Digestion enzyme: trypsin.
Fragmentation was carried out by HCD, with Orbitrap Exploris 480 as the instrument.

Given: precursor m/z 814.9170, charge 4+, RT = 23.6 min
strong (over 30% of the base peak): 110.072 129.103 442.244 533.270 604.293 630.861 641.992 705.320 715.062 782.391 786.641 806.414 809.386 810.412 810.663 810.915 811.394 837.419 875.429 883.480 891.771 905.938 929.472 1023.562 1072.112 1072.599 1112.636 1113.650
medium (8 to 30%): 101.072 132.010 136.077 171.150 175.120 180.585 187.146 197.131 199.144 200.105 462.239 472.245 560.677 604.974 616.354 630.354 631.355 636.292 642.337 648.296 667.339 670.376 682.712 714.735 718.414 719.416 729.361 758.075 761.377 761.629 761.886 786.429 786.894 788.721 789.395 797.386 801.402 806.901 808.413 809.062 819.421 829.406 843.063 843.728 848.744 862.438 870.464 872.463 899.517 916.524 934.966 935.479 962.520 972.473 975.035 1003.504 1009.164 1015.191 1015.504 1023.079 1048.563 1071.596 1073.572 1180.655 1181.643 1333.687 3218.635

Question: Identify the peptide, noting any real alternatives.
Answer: LTEQLKQTEFDLHGVEKEQQGLGDASAER
Conf.: very strong

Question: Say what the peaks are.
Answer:
175.120  y(1) +R
462.239  y(4) +SAE
533.270  y(5) +A
648.296  y(6) +D
705.320  y(7) +G
875.429  y(9) +GL
1003.504  y(10) +Q
837.419  y(16) 2+
905.938  y(17) 2+ +H
604.293  y(17) 3+
641.992  y(18) 3+ +L
729.361  y(20) 3+ +FD
848.744  y(23) 3+ +QTE
761.377  y(27) 4+
786.641  y(28) 4+ +T
472.245  b(4)
1071.596  b(9)
1333.687  b(11) +FD
667.339  b(11) 2+
870.464  b(15) 2+
934.966  b(16) 2+ +E
197.131  b(2)-H2O
187.146  a(2)
810.412  precursor-H2O 4+
810.663  precursor-NH3 4+
101.072  immonium Q
110.072  immonium H
761.629  y(27) 4+ 13C
761.886  y(27) 4+ 13C2
786.894  y(28) 4+ 13C
810.915  precursor-NH3 4+ 13C
Further peaks fit a co-eluting peptide: VVIKDYPTPVPPPVQTVKDPSLPAGQQQVR, charge 4, m/z 814.21; its peaks: b(2) 199.144, y(7) 786.429, y(8) 883.480, b(8) 916.524, y(11) 1180.655